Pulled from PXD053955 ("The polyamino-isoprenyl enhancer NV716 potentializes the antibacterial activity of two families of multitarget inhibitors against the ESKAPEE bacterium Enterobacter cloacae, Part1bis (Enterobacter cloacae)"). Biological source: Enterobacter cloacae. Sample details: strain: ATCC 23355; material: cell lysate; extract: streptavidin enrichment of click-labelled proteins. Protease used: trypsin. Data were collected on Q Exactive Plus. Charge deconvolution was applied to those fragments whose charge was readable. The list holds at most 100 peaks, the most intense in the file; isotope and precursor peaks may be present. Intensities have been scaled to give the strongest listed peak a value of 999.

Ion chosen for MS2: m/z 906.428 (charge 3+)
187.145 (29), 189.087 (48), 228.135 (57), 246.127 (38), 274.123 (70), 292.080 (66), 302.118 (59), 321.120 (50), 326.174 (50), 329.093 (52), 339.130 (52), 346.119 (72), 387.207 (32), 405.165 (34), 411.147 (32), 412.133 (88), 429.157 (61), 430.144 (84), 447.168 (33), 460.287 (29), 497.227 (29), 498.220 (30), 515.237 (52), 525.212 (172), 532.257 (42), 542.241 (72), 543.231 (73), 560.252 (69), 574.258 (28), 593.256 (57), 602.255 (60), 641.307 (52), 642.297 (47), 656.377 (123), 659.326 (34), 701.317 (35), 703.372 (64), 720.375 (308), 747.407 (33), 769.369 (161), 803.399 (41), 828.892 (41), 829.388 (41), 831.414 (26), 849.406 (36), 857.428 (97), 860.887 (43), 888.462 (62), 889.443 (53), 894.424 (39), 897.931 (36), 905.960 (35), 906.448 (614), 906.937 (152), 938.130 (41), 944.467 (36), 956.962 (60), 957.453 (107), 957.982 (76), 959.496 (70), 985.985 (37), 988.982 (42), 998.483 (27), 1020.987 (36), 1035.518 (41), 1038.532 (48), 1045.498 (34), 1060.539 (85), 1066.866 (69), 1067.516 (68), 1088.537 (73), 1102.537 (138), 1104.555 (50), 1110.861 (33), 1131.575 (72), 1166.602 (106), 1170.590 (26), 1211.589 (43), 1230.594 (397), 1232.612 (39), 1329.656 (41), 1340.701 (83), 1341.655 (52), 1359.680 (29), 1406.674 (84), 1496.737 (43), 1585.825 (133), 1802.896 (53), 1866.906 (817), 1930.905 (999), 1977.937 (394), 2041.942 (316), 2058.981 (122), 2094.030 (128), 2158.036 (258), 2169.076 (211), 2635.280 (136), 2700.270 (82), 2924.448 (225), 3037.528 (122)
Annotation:
720.375,y6
857.428,y7
944.467,y8
1102.537,y10
1230.594,y12
1329.656,y13
860.887,y16²⁺
1930.905,y18
2058.981,y19
2158.036,y20
346.119,b3
447.168,b4
560.252,b5
659.326,b6
656.377,y6-CH4SO
1038.532,y10-CH4SO
1166.602,y12-CH4SO
828.892,y16-CH4SO²⁺
1866.906,y18-CH4SO
956.962,y18-H2O²⁺
957.453,y18-NH3²⁺
2041.942,y19-NH3
1020.987,y19-H2O²⁺
2094.030,y20-CH4SO
329.093,b3-NH3
429.157,b4-H2O
430.144,b4-NH3
542.241,b5-H2O
543.231,b5-NH3
641.307,b6-H2O
642.297,b6-NH3
769.369,b7-H2O
532.257,a5
189.087,int(TS)
228.135,int(VQ)
326.174,int(PLD)
602.255,int(PLDM(+15.99)E)
701.317,int(PLDM(+15.99)EV)
829.388,y16-CH4SO²⁺ 13C
Best candidate: QGC(+57.02)TIVQPLDM(+15.99)EVGAGTSHPM(+15.99)TSLR (0.99)
Modified residues: carbamidomethylation on C3, oxidation on M11 and oxidation on M21; Formula: C111H185N33O40S3; Calculated mass: 2716.2619 Da; Matched intensity: 53%; Backbone bonds with an ion: 12 of 24; Protein: Glycine--tRNA ligase alpha subunit (glyQ, A0A144S3Z5); Protein positions: 23-47; Taxon: Enterobacter cloacae